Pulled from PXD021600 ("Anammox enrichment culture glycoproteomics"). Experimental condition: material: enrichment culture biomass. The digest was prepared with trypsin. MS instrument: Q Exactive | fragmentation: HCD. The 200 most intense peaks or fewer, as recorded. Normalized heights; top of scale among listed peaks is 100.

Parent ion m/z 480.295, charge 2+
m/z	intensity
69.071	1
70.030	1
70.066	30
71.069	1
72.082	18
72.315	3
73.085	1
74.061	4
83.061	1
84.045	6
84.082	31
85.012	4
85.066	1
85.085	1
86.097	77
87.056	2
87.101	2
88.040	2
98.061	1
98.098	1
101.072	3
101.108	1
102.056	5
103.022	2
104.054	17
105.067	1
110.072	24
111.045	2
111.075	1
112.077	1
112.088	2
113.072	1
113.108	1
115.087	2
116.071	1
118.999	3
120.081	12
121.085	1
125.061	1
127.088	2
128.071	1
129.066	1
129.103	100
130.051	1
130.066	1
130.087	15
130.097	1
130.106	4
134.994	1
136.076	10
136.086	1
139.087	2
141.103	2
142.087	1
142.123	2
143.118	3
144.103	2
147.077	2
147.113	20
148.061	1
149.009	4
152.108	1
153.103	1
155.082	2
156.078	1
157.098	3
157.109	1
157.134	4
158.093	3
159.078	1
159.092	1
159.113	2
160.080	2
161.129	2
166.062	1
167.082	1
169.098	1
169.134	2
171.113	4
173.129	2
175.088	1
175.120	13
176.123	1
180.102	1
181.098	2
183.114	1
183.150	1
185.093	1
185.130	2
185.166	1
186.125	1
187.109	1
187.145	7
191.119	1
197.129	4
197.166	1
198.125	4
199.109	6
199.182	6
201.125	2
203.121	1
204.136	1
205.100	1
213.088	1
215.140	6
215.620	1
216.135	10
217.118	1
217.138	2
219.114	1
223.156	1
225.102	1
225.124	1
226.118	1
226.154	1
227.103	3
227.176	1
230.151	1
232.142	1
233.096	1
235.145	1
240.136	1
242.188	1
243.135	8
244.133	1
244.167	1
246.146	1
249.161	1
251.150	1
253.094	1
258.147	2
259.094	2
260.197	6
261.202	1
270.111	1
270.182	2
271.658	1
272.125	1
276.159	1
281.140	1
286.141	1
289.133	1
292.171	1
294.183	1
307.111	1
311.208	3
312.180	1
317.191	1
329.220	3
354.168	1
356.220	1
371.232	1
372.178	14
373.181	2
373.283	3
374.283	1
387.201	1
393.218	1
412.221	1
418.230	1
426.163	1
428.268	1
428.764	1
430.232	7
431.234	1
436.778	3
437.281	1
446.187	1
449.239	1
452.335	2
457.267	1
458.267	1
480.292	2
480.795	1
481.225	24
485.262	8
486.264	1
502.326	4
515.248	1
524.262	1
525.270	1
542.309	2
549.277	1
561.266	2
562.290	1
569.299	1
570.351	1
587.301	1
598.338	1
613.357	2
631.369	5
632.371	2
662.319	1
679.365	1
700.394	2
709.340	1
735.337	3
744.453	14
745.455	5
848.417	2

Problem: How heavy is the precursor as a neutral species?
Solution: It comes to 958.575 Da, via (m/z − 1.00728) × 2.

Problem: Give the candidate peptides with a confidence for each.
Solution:
1. SKLEELIK (confidence 0.99)

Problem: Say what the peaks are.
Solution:
147.113,y1 +K
260.197,y2 +I
373.283,y3 +L
502.326,y4 +E
631.369,y5 +E
744.453,y6 +L
436.778,y7^2 +K
216.135,b2 +SK
329.220,b3 +L
587.301,b5 +EE
700.394,b6 +L
129.103,y1-18
130.087,y1-17
242.188,y2-18
613.357,y5-18
428.268,y7-17^2
198.125,b2-18
199.109,b2-17
311.208,b3-18
569.299,b5-18
480.292,prec^2
354.168,int(LEE-18)
356.220,int(ELI)
371.232,int(KLE)
372.178,int(LEE)
485.262,int(LEEL)
84.045,E-18 immonium
84.082,K-17 immonium
86.097,L/I immonium
101.108,K immonium
102.056,E immonium
85.085,K-17 immonium 13C
87.101,L/I immonium 13C
217.138,b2 13C
261.202,y2 13C
373.181,int(LEE) 13C
374.283,y3 13C
437.281,y7^2 13C
480.795,prec^2 13C
486.264,int(LEEL) 13C
632.371,y5 13C
745.455,y6 13C